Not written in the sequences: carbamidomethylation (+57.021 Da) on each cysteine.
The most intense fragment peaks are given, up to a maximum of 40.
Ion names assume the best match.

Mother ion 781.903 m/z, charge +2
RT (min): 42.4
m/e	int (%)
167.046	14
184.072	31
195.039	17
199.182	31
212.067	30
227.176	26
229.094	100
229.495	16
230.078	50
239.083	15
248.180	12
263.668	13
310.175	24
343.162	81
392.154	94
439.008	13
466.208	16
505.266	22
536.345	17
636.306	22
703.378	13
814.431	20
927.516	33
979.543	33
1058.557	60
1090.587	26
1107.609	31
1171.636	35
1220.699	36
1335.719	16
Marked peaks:
* 310.175 = y_2 +YK
* 536.345 = y_4 +LL
* 814.431 = y_6 +YD
* 927.516 = y_7 +L
* 1058.557 = y_8 +M
* 1171.636 = y_9 +I
* 229.094 = b_2 +NN
* 392.154 = b_3 +Y
* 212.067 = b_2-NH3
* 199.182 = internal LL-CO
* 227.176 = internal LL
* 505.266 = internal LYDL
Peptide call: NNYIMLYDLLYK
Estimated probability: 99%
Mods: none; Molecular formula: C74H111N15O20S; Theoretical neutral mass: 1561.7851 Da; Matched intensity: 52%; Measured neutral mass: 1561.791 Da

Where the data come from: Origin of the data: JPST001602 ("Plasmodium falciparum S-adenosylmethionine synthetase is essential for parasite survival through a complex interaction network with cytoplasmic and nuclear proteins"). Sample details: organism: Plasmodium falciparum; strain: NF54; extract: streptavidin pull-down of biotinylated proteins; method: nanoLC-MS/MS Orbitrap Exploris 480 DDA positive mode. Proteins were digested with trypsin. MS2 fragmentation method: HCD.